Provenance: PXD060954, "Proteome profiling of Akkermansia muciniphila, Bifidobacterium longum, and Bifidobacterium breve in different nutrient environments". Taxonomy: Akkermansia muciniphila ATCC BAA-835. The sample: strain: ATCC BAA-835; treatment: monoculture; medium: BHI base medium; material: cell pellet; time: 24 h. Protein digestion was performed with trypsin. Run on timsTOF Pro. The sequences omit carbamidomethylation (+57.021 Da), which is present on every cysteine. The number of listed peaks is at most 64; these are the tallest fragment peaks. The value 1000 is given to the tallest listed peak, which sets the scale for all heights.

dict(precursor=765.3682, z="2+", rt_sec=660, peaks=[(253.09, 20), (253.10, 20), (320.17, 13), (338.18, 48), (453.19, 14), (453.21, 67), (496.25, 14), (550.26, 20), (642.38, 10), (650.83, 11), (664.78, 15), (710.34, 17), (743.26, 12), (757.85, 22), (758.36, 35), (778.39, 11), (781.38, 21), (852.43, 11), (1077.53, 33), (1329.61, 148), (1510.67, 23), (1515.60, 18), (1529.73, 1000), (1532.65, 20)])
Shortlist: {"SIHDPQAAVDYASR": "almost certain"}
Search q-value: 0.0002 | Organism: Akkermansia muciniphila | Neutral mass: 1528.722 Da | Termini: one end was not made by the enzyme
Annotated peaks: 496.25 = y4 | 710.34 = y6 | 781.38 = y7 | 852.43 = y8 | 1077.53 = y10 | 1329.61 = y12 | 338.18 = b3 | 453.21 = b4 | 550.26 = b5 | 320.17 = b3-H2O | 1529.73 = precursor